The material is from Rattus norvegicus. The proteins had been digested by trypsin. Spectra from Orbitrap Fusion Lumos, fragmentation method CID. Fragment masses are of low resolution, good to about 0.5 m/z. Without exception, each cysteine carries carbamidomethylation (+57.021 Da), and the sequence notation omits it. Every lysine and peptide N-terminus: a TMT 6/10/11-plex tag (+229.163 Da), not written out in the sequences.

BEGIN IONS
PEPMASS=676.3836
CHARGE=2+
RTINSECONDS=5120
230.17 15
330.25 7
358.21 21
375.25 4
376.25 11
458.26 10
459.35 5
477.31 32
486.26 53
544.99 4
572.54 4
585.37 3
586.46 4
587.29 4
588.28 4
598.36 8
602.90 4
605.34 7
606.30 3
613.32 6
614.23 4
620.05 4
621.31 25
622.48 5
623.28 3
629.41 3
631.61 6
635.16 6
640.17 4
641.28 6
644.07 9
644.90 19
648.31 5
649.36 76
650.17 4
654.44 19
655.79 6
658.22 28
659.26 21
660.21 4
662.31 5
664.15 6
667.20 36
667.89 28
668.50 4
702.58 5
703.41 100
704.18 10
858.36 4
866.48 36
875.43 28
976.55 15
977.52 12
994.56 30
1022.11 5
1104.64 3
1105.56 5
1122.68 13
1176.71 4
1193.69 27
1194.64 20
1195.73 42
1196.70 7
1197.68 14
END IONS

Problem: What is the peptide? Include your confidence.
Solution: QQYPETK
Estimated confidence: near certain

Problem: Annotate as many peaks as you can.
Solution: 330.25 (a1), 358.21 (b1), 376.25 (y1), 458.26 (a2), 477.31 (y2), 486.26 (b2), 588.28 (y3-H2O), 621.31 (a3), 649.36 (b3), 650.17 (b3 iso1), 667.20 (precursor-H2O++), 703.41 (y4), 858.36 (b5-NH3), 866.48 (y5), 875.43 (b5), 976.55 (b6 or y6-H2O), 994.56 (y6)

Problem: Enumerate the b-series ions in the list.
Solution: b1, b2, b3 and b5.

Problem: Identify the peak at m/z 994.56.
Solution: Peak at m/z 994.56, assigned y6: the last 6 residues (QYPETK), charge 1+.

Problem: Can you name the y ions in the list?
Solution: y1, y2, y4, y5 and y6.